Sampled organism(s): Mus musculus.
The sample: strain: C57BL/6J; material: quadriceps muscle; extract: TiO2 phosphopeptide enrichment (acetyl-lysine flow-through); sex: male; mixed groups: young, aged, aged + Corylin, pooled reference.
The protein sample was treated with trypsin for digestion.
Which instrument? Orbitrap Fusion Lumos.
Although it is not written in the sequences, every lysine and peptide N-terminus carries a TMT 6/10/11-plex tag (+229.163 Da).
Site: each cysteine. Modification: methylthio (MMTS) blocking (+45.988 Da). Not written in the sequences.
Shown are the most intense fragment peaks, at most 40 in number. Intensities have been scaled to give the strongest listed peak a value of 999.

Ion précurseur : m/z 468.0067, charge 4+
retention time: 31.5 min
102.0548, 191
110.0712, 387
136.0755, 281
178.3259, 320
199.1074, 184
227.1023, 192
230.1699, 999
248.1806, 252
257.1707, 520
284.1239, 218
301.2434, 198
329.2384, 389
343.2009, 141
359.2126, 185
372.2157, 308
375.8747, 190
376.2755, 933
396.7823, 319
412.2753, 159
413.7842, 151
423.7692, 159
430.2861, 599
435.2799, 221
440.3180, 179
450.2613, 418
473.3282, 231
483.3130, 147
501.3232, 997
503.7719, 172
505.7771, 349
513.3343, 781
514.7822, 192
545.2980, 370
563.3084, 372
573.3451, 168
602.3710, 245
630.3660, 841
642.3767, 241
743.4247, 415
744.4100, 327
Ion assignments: 102.0548 Imm-E | 110.0712 Imm-H | 199.1074 PE-CO internal | 227.1023 PE internal | 230.1699 intact tag | 257.1707 y2 2+ | 284.1239 PEG internal | 301.2434 a1 | 329.2384 b1 | 372.2157 y4 2+ | 375.8747 y8 3+ | 376.2755 y1 | 412.2753 b2-H2O | 430.2861 b2 | 450.2613 y6 2+ | 473.3282 a3 | 483.3130 b3-H2O | 501.3232 b3 | 505.7771 y7-H2O 2+ | 513.3343 y2 | 514.7822 y7 2+ | 563.3084 y8 2+ | 602.3710 a4 | 630.3660 b4 | 642.3767 y3 | 743.4247 y4 | 744.4100 b5
First choice: VTAENPEGVTEHK - confident
Elemental formula: C75[13C]8H135N19[15N]2O27
Precursor mass error: -3.7 ppm
Explained intensity: 79%
Cleavages seen: 11 of 12
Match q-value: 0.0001
From protein: Titin (Ttn, A2ASS6)
Organism: Mus musculus